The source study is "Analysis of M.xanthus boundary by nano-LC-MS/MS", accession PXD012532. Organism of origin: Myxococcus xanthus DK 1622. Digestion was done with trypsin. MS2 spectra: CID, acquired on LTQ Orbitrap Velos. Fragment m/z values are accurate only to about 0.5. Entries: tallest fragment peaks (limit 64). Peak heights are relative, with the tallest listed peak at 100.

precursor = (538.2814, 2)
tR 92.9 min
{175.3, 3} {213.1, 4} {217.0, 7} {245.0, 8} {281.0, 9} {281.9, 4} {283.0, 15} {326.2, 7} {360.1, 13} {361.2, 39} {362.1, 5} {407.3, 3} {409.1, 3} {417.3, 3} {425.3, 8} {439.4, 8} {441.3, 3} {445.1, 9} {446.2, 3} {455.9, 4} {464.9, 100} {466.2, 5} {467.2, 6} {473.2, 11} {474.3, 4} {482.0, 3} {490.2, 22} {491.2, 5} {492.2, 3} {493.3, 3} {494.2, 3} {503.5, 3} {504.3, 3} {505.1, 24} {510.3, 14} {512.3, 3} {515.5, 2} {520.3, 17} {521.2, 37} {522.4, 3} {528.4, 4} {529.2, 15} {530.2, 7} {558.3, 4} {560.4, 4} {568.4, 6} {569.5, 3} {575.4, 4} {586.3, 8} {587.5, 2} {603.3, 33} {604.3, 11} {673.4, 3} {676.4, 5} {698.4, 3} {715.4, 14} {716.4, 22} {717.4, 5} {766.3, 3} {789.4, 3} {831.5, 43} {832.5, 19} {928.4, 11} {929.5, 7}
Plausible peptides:
1) FPDLLEWR (almost certain, 99%)
Modified residues: none
Calculated mass: 1074.5498 Da
Matched intensity: 63%
Protein: GST N-terminal domain-containing protein (MXAN_6790, Q1CXG6)
Organism: Myxococcus xanthus
Precursor neutral mass: 1074.548 Da
Ion assignments: y7++ = 464.9; y6 = 831.5; y2 = 361.2; y4 = 603.3; y5 = 716.4; y3 = 490.2; y6 13C = 832.5; prec-H2O++ = 529.2; b6 = 715.4; b3 = 360.1; y7 = 928.4; b4 = 473.2; y4 13C = 604.3; b5 = 586.3; b2 = 245.0; y7 13C = 929.5; a2 = 217.0; b5-H2O = 568.4; y3 13C = 491.2; y5 13C = 717.4; y2 13C = 362.1; a5 = 558.3; b4 13C = 474.3; y5-H2O = 698.4; b5-H2O 13C = 569.5; b5 13C = 587.5